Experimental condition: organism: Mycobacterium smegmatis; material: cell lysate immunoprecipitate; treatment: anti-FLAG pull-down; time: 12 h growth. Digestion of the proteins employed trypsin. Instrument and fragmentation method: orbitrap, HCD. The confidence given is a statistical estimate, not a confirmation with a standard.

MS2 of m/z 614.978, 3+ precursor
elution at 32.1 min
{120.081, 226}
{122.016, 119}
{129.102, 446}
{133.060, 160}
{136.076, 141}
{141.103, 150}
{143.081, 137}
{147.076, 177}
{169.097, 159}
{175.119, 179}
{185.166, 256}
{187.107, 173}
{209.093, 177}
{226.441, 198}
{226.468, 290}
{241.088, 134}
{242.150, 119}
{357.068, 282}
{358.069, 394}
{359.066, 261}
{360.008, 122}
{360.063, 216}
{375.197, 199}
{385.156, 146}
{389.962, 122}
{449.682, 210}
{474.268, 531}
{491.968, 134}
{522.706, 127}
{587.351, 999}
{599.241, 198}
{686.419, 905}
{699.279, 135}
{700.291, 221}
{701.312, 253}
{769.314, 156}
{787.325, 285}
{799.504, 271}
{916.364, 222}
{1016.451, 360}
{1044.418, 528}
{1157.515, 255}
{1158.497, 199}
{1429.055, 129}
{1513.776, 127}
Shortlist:
1. RDPDDTSEQLVIVAER - 0.99
Bonds covered: 10 of 15; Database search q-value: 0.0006; Order taken from the database: R1-D5, A14-E15
Assigned peaks:
587.351 y5
686.419 y6
474.268 y4
1044.418 b9
787.325 b7
799.504 y7
1157.515 b10
916.364 b8
700.291 b6
449.682 b8-H2O²⁺
375.197 y3
599.241 b5
175.119 y1
769.314 b7-H2O
385.156 b7-H2O²⁺
242.150 int(QL)